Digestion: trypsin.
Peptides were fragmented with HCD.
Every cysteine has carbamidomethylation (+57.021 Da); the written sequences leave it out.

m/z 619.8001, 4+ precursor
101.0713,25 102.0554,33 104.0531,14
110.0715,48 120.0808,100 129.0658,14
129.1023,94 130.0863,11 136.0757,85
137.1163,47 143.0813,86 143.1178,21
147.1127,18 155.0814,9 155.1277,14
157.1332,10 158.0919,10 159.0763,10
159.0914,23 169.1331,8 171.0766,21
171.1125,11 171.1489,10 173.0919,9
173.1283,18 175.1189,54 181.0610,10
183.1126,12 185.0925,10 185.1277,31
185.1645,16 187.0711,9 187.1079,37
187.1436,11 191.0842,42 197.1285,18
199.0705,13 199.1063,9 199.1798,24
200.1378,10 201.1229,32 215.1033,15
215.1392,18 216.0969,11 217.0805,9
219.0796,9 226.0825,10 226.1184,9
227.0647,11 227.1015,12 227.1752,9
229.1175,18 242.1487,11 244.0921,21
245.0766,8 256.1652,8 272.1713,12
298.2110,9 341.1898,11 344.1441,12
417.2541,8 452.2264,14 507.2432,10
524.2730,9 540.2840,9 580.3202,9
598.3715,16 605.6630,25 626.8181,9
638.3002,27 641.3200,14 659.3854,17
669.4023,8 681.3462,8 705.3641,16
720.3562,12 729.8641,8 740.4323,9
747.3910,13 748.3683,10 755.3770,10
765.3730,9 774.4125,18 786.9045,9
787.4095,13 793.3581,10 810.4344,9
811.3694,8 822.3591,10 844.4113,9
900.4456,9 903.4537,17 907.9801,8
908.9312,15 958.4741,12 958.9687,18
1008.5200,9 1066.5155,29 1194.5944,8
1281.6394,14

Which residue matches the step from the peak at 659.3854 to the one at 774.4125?
The spacing comes out at 115.0271. That corresponds to aspartate (D), residue mass 115.0269.

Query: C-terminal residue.
Arginine (R).

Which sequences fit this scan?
{"SMQDVVEDYKSKYEDEINKR": "99%"}

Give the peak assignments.
136.0757,imm. Y
175.1189,y1
191.0842,a2
102.0554,imm. E
1066.5155,y8
101.0713,imm. Q
958.9687,y15^2 iso1
774.4125,y6
903.4537,y7
659.3854,y5
705.3641,y11^2
908.9312,y14^2
452.2264,y7^2
1281.6394,y10
104.0531,imm. M
641.3200,y10^2
787.4095,y12^2 iso1
344.1441,int VED
958.4741,y15^2
158.0919,y1-17
786.9045,y12^2
844.4113,y13^2
219.0796,b2
1194.5944,y9
417.2541,y3